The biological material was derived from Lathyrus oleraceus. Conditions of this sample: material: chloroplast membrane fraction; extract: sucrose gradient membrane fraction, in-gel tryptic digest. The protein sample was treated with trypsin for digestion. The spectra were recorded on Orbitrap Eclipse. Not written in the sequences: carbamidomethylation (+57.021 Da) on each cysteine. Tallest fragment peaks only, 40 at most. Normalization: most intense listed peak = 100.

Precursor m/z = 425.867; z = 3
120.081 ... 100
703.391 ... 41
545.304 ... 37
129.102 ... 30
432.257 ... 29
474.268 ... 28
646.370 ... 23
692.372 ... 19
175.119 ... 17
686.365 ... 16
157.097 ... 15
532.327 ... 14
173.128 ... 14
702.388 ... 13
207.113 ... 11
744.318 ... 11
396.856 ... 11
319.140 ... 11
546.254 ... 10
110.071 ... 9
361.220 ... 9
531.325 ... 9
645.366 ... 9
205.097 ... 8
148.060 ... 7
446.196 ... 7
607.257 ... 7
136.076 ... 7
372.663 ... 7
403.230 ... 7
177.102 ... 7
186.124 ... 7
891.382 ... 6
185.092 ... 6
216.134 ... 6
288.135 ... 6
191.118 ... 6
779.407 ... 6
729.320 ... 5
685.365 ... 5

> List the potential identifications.
1. SPSLFHDESKE (0.99)

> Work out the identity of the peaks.
* 148.06 = y1 +E
* 607.26 = y5
* 744.32 = y6 +H
* 372.66 = y6++
* 891.38 = y7 +F
* 446.20 = y7++
* 546.25 = y9++ +SL
* 396.86 = y10+++ +P
* 185.09 = b2 +SP
* 157.10 = a2
* 110.07 = imm(H)
* 120.08 = imm(F)
Further peaks fit a co-eluting peptide: FGNVASVR [z=2] - y1 175.12, b2 205.10, b3 319.14, y3 361.22, y4 432.26, y5 531.33, y6 645.37, y7 702.39